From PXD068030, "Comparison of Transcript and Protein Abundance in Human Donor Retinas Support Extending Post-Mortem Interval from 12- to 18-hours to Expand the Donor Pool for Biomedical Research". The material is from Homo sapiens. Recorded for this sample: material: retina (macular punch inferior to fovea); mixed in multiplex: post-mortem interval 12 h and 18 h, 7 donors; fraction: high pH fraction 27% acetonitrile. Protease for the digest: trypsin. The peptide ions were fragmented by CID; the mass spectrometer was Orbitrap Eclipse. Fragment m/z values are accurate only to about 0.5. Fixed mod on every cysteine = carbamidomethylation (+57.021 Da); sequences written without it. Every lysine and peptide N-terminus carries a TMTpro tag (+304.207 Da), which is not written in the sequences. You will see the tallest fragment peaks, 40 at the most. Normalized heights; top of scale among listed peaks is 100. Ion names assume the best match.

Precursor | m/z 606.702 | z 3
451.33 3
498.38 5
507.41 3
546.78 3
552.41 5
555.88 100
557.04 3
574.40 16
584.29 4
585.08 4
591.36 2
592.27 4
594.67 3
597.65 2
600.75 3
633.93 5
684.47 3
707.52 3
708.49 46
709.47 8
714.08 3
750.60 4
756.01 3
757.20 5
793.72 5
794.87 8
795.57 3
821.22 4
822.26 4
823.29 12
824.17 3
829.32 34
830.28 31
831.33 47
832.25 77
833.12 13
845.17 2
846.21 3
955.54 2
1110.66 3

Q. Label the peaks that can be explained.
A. {"y1": 451.33, "b4^2": 498.38, "y2": 552.41, "b5^2": 555.88, "b7^2": 633.93, "b8^2": 684.47, "y4": 708.49, "y4 13C": 709.47, "y8^2": 714.08, "y5": 823.29, "y5 13C": 824.17, "b5": 1110.66}

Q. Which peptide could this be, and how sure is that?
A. SGNKDGVTK, 0.99

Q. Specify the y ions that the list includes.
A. y1, y2, y4, y5 and y8.

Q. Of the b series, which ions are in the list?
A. b4, b5, b7 and b8.